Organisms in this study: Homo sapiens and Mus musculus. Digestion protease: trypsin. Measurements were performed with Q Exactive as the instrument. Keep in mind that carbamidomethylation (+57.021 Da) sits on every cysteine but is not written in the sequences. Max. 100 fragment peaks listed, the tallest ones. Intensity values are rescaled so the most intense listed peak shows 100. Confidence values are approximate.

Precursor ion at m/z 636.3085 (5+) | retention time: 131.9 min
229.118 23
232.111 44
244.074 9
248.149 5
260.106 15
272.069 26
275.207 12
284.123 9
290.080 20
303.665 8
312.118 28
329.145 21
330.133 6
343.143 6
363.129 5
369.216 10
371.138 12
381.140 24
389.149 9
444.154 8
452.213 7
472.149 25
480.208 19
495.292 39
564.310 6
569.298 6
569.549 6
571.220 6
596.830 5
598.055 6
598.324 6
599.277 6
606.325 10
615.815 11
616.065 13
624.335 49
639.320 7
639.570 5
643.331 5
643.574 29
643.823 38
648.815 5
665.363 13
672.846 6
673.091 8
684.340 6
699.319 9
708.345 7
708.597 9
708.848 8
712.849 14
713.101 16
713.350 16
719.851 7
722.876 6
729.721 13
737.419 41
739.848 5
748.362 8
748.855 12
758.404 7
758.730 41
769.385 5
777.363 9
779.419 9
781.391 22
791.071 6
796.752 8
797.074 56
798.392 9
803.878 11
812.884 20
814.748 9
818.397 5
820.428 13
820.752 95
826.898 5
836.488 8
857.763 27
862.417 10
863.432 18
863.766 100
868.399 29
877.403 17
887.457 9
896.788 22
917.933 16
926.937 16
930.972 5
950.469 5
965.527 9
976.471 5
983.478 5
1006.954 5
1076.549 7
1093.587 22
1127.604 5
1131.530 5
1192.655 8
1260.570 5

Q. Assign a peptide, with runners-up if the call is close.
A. EAECVEADSGRLSSELN[Deamidated]HVQEVLEGYKK
P(correct): 98%

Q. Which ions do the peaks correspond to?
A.
  275.207 y2 +KK
  495.292 y4 +GY
  248.149 y4 2+
  624.335 y5 +E
  737.419 y6 +L
  369.216 y6 2+
  836.488 y7 +V
  965.527 y8 +E
  1093.587 y9 +Q
  1192.655 y10 +V
  596.830 y10 2+
  665.363 y11 2+ +H
  722.876 y12 2+ +N[Deamidated]
  779.419 y13 2+ +L
  887.457 y15 2+ +SE
  930.972 y16 2+ +S
  729.721 y19 3+ +GRL
  758.730 y20 3+ +S
  797.074 y21 3+ +D
  820.752 y22 3+ +A
  863.766 y23 3+ +E
  896.788 y24 3+ +V
  330.133 b3 +EAE
  606.325 y5-H2O
  303.665 y5-H2O 2+
  312.118 b3-H2O
  472.149 b4-H2O
  571.220 b5-H2O
  229.118 int VE
  232.111 int CV-CO
  260.106 int CV
  272.069 int EC-H2O
  290.080 int EC
  371.138 int ECV-H2O
  389.149 int ECV

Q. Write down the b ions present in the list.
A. b3.

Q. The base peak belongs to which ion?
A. The signal at m/z 863.766 is annotated y23 3+: the last 23 residues (EADSGRLSSELNHVQEVLEGYKK), charge 3+.